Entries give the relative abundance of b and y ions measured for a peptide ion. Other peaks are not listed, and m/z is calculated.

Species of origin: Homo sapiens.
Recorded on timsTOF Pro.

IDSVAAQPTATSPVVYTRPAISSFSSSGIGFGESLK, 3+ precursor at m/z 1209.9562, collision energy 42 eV
415.219(10000) b(4)+
557.293(5249) b(6)+
685.352(5146) b(7)+
1055.537(8018) b(11)+
1472.259(5547) y(29)++

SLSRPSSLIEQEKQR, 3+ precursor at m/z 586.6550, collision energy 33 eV
444.257(2307) b(4)+
465.754(10000) y(7)++
471.274(2820) b(9)++
560.315(366) y(4)+
628.341(1575) b(6)+
688.374(3076) y(5)+
715.373(2417) b(7)+
817.416(1099) y(6)+
828.457(916) b(8)+
941.541(2710) b(9)+

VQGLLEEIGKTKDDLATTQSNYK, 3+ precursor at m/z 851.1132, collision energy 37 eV
228.134(10000) b(2)+
398.240(6963) b(4)+
640.366(7144) b(6)+
692.341(3215) y(12)++
740.357(6875) y(6)+
820.449(6606) b(15)++
841.405(6338) y(7)+
912.442(2411) y(8)+
956.487(4106) y(17)++
1025.526(5981) y(9)+
1162.603(6162) y(21)++

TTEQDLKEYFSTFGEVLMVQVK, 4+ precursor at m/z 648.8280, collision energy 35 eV
374.240(4563) y(3)+
473.308(4102) y(4)+
604.349(10000) y(5)+
628.296(5386) b(10)++
688.315(3384) b(6)+
717.433(5947) y(6)+
816.501(2410) y(7)+
824.426(1230) y(14)++
945.452(2102) b(8)+
1002.565(2153) y(9)+